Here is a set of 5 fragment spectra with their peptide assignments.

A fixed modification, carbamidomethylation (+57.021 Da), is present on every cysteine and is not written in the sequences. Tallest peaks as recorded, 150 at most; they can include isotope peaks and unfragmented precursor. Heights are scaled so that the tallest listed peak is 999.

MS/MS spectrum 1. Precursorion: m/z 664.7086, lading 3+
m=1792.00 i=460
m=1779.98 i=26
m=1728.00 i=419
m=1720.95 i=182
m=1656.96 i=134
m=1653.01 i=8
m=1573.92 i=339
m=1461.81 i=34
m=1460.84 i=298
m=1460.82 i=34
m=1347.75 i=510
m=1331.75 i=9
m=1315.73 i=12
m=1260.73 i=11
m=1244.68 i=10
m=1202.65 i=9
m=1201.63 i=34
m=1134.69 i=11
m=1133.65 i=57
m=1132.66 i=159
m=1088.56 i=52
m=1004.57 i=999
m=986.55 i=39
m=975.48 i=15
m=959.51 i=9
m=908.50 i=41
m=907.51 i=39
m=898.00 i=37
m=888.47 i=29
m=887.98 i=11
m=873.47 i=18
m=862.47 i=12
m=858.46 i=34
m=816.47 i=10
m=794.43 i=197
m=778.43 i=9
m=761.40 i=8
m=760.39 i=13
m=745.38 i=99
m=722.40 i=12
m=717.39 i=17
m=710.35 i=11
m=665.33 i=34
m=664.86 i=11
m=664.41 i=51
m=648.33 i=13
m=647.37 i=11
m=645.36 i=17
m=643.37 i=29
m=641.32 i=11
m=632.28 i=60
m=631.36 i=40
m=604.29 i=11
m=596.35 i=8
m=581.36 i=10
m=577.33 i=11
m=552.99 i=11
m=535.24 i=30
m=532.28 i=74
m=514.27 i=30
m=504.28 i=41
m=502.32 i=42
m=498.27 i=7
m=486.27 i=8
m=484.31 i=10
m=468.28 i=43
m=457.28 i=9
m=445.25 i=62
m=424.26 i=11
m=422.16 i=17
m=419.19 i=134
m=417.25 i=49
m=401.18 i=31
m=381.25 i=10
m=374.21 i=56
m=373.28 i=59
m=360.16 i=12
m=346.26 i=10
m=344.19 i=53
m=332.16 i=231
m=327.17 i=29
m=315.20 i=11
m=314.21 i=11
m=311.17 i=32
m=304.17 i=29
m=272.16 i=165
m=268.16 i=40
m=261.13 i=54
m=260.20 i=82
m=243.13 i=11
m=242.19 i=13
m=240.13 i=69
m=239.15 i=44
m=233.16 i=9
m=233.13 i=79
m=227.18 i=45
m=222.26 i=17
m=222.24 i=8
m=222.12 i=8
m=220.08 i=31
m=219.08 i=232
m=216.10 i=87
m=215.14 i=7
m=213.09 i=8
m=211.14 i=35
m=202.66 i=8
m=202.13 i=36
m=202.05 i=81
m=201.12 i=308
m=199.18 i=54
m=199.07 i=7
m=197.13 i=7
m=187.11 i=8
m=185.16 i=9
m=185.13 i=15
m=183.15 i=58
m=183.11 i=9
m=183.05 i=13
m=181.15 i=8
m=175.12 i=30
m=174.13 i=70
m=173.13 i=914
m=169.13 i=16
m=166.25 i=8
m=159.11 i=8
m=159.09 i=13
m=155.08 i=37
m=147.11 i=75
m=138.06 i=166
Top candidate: SLAM[+15.9949]IISQKPIYEELLK [99%]
Formula: C91H154N20O27S
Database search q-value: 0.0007
Residues the ladder does not order: S1-L2, Y12-E13
Explained peaks: 147.11 is y1, 173.13 is a2, 174.13 is a2 isotope, 183.11 is b2-H2O, 183.15 is int. PI-CO, 185.13 is int. LA, 199.18 is int. II-CO, 201.12 is b2, 202.13 is b2 isotope, 211.14 is int. PI, 215.14 is int. EL-CO, 216.10 is int. SQ, 219.08 is int. AM[+15.9949], 220.08 is int. AM[+15.9949] isotope, 227.18 is int. II, 233.13 is int. M[+15.9949]I-CO, 242.19 is y2-H2O, 243.13 is int. EL, 260.20 is y2, 261.13 is int. M[+15.9949]I, 272.16 is b3, 314.21 is int. IIS, 332.16 is int. LAM[+15.9949], 344.19 is int. SQK, 373.28 is y3, 374.21 is int. M[+15.9949]II, 401.18 is b4-H2O, 419.19 is b4, 422.16 is int. YEE, 445.25 is y7-H2O++, 457.28 is int. ISQK, 468.28 is b5-CH4SO, 484.31 is y4-H2O, 486.27 is b9-NH3++, 502.32 is y4, 504.28 is a5, 514.27 is b5-H2O, 532.28 is b5, 535.24 is int. IYEE, 645.36 is b6, 722.40 is y12-NH3++, 745.38 is int. PIYEEL, 794.43 is y6, 858.46 is b15-NH3++, 887.98 is y15-NH3++, 907.51 is y7, 986.55 is y8-H2O, 1004.57 is y8, 1132.66 is y9, 1134.69 is b11-CH4SO, 1260.73 is y10, 1347.75 is y11, 1460.84 is y12, 1573.92 is y13, 1656.96 is y14-CH4SO, 1720.95 is y14, 1728.00 is y15-CH4SO, 1792.00 is y15

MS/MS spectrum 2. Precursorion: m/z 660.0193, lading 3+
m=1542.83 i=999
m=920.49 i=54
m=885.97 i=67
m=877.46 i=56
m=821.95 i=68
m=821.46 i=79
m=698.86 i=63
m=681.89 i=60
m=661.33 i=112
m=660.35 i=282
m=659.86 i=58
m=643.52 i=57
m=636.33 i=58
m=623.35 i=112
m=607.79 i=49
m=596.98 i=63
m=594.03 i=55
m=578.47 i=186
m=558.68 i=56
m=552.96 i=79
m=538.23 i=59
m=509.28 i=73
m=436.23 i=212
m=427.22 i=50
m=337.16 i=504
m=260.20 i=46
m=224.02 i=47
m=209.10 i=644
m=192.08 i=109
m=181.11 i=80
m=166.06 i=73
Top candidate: AHQVPITDVHEKPEHLK [90%]
Formula: C88H140N26O26
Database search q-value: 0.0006
Residues the ladder does not order: A1-H2, P5-V9, H10-K12, P13-H15, L16-K17
Explained peaks: 181.11 is a2, 209.10 is b2, 260.20 is y2, 337.16 is b3, 427.22 is int. PITD, 436.23 is b4, 509.28 is y8++, 623.35 is y5, 821.46 is y14++, 1542.83 is y13

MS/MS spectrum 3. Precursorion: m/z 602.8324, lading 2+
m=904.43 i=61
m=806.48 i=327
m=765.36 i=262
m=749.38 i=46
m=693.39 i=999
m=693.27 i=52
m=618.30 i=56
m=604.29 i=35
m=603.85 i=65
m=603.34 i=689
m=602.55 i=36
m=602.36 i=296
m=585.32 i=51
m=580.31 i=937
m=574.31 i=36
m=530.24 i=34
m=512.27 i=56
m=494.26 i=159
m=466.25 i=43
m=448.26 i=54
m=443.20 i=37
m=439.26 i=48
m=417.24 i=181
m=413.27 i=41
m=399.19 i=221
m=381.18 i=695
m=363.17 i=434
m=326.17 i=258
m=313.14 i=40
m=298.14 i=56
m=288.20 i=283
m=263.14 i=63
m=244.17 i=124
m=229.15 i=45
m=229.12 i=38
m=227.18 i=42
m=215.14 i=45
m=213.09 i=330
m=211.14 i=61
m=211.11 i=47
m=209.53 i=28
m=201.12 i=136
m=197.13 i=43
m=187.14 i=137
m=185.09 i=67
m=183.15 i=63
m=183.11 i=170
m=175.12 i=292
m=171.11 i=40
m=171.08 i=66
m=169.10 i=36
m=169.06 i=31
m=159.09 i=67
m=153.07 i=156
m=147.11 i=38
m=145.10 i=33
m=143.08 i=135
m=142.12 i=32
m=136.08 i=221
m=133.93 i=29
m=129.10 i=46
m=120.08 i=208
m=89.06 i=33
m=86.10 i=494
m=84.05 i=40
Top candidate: [-17.0265]-QVSTLLYELR [99%]
Formula: C55H89N13O17
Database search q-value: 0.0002
Residues the ladder does not order: Q1-V2
Explained peaks: 84.05 is a1, 86.10 is imm. L/I, 136.08 is imm. Y, 175.12 is y1, 183.11 is a2, 187.14 is int. TL-CO, 197.13 is int. TL-H2O, 211.11 is b2, 215.14 is int. TL, 227.18 is int. LL, 288.20 is y2, 298.14 is b3, 381.18 is b4-H2O, 399.19 is b4, 417.24 is y3, 494.26 is b5-H2O, 512.27 is b5, 580.31 is y4, 693.39 is y5, 806.48 is y6

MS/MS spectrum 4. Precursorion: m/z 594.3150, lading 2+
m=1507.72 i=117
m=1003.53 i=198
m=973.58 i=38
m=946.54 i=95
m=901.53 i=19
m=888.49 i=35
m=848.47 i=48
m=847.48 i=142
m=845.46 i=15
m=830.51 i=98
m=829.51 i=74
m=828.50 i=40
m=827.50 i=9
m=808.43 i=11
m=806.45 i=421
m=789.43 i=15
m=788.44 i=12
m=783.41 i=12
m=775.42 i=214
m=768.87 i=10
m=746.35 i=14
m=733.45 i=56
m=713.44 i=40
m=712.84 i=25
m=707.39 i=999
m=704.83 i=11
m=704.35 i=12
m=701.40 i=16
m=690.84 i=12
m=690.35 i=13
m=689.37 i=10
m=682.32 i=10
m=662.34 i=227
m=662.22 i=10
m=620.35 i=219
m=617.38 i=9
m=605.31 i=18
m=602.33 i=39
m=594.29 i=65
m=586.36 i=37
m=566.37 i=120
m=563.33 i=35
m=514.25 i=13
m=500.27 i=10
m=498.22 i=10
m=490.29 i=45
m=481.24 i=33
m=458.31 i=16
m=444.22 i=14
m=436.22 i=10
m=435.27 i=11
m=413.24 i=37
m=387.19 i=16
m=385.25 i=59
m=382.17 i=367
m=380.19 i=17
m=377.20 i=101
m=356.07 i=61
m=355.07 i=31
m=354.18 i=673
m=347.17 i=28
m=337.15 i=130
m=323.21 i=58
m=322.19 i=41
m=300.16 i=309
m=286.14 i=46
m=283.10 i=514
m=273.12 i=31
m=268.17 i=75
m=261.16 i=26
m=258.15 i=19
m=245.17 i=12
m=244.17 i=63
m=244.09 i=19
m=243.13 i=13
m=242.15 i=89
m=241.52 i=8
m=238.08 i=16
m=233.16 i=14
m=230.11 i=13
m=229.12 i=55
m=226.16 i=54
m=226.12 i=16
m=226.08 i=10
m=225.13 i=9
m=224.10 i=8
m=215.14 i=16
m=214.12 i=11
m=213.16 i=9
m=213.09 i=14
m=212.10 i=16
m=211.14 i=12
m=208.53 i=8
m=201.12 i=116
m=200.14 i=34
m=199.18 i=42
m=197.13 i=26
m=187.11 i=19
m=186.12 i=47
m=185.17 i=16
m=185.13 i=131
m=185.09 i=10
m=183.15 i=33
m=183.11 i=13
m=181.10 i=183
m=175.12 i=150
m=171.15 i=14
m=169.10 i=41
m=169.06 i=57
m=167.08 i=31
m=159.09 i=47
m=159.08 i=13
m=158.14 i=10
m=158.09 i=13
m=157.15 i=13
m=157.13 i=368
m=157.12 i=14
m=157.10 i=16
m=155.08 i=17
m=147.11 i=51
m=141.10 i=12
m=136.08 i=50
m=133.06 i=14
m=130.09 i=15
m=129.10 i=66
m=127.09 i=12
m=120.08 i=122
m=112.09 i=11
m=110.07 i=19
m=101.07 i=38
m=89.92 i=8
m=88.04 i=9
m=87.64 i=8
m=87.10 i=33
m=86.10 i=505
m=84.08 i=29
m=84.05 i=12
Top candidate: [-17.0265]-QGNVVSGGALFR [99%]
Formula: C52H82N16O16
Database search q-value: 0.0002
Residues the ladder does not order: Q1-G2
Explained peaks: 84.05 is a1, 86.10 is imm. L/I, 87.10 is imm. L/I isotope, 101.07 is imm. Q, 112.09 is imm. R-NH3, 120.08 is imm. F, 158.09 is y1-NH3, 169.06 is b2, 175.12 is y1, 242.15 is int. GAL, 273.12 is int. SGGA, 283.10 is b3, 322.19 is y2, 354.18 is a4, 382.17 is b4, 435.27 is y3, 481.24 is b5, 563.33 is y5, 620.35 is y6, 682.32 is b8, 689.37 is y7-H2O, 707.39 is y7, 788.44 is y8-H2O, 789.43 is y8-NH3, 806.45 is y8, 888.49 is y9-NH3

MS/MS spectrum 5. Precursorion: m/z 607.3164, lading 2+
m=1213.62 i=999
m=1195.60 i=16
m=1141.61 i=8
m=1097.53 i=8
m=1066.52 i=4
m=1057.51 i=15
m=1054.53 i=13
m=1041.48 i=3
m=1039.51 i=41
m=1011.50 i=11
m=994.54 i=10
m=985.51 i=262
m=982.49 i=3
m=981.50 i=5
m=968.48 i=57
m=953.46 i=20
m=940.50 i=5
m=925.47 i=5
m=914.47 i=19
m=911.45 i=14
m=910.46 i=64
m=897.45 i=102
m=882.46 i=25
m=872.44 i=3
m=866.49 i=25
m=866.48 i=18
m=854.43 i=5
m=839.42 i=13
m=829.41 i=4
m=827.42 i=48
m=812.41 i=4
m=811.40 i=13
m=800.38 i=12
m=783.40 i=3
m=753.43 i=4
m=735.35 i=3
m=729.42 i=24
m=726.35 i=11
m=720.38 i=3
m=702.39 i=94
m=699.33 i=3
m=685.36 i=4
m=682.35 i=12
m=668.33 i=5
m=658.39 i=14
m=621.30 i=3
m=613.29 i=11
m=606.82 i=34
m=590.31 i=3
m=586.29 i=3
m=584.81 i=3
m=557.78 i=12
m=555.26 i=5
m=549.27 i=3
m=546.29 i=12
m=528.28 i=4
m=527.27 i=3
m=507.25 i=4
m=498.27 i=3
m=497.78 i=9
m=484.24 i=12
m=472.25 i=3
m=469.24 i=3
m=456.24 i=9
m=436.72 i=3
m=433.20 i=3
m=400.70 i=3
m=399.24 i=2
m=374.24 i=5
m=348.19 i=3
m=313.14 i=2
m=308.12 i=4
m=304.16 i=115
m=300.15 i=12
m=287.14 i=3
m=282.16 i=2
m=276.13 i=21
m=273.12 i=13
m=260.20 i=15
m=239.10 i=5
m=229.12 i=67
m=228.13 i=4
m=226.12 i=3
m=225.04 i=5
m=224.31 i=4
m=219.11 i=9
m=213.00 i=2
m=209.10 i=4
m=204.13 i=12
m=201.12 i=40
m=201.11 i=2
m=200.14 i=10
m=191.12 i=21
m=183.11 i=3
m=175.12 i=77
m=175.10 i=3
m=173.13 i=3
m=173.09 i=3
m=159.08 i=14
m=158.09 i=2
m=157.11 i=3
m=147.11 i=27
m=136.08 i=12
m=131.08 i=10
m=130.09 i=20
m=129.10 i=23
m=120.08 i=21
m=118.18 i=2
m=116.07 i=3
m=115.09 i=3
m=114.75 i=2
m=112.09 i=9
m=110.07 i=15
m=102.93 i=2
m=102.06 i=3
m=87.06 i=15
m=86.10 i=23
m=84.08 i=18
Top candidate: RRPEEIEER [90%]
Formula: C49H84N18O18
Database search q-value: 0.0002
Residues the ladder does not order: R2-E5
Explained peaks: 86.10 is imm. L/I, 102.06 is imm. E, 112.09 is imm. R-NH3, 157.11 is y1-H2O, 158.09 is y1-NH3, 175.12 is y1, 287.14 is y2-NH3, 304.16 is y2, 433.20 is y3, 528.28 is y4-H2O, 546.29 is y4, 668.33 is b5, 910.46 is b7, 1039.51 is b8, 1057.51 is y8, 1213.62 is parent

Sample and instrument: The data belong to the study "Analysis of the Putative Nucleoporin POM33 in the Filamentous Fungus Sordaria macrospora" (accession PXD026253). The sample was prepared from Sordaria macrospora. The study asks which proteins interact with the putative nucleoporin POM33 in Sordaria macrospora, and whether it anchors the STRIPAK complex. TagRFP-T pulldowns from a POM33-TagRFP-T complemented deletion strain were compared with a free TagRFP-T control strain, with three biological replicates in two independent experiments, followed by label-free quantification. Proteins were subjected to digestion with trypsin. Acquisition instrument: Q Exactive HF. The peak lists were processed by MaxQuant, which moves fragments of known charge to their 1+ m/z.